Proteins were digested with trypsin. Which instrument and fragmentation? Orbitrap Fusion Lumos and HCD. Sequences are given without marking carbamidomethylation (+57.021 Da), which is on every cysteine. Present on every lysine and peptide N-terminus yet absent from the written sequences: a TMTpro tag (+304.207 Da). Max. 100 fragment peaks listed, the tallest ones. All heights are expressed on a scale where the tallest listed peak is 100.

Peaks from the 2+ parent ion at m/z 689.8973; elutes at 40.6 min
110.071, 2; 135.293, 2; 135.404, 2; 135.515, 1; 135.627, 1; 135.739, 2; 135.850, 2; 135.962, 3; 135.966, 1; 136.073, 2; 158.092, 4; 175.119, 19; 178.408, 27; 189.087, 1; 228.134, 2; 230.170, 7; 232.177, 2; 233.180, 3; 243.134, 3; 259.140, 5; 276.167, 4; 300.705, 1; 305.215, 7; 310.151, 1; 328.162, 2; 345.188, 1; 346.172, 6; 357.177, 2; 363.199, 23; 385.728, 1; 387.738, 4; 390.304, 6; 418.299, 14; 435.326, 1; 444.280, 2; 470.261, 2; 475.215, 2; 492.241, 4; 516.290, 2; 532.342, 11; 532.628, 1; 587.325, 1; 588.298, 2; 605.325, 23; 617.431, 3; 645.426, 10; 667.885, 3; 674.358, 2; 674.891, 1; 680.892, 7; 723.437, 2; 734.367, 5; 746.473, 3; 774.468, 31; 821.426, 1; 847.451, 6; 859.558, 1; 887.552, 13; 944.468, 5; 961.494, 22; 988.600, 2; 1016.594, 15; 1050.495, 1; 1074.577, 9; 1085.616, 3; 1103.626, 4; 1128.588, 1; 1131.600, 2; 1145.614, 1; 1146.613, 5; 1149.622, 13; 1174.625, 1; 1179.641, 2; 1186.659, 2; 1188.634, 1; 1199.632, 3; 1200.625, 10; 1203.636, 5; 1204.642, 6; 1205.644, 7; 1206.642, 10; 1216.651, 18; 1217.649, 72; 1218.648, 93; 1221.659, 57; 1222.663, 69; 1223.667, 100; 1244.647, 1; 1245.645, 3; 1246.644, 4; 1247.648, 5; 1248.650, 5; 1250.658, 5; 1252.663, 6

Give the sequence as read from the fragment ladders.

In neutral form, the 2+ precursor at m/z 689.8973 has a mass of 1377.780 Da.

Stepping through the y ions from the C-terminus, beginning from water plus a proton (19.018):
y1 175.119: +156.101 = R
y2 276.167: +101.048 = T
y3 363.199: +87.032 = S
y4 492.241: +129.042 = E
y5 605.325: +113.084 = L/I
y6 734.367: +129.042 = E
y7 847.451: +113.084 = L/I
y8 961.494: +114.043 = N
Mass difference, last y ion to MH+: 417.29 = L/I with the terminal +304.21

Reading from the N-terminal end, the b series starts at a proton (1.007):
b1 418.299: +417.292 = L/I with the terminal +304.21
b2 532.342: +114.043 = N
b3 645.426: +113.084 = L/I
b4 774.468: +129.042 = E
b5 887.552: +113.084 = L/I
b6 1016.594: +129.042 = E
b7 1103.626: +87.032 = S
MH+ less water exceeds the last b ion by 257.15, corresponding to a gap that may be R + T (this step gives no order)

Result: LNLELESTR, 1377.779 Da (calculated). The ladders do not distinguish L from I.

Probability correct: 99%
Matched peaks: 158.092 is y1-NH3, 175.119 is y1, 259.140 is y2-NH3, 276.167 is y2, 305.215 is cleaved tag, 345.188 is y3-H2O, 346.172 is y3-NH3, 357.177 is internal-NLE, 363.199 is y3, 390.304 is a1, 418.299 is b1, 470.261 is internal-NLEL, 475.215 is y4-NH3, 492.241 is y4, 532.342 is b2, 588.298 is y5-NH3, 605.325 is y5, 617.431 is a3, 645.426 is b3, 680.892 is precursor-H2O 2+, 734.367 is y6, 746.473 is a4, 774.468 is b4, 847.451 is y7, 859.558 is a5, 887.552 is b5, 944.468 is y8-NH3, 961.494 is y8, 988.600 is a6, 1016.594 is b6, 1085.616 is b7-H2O, 1103.626 is b7, 1186.659 is b8-H2O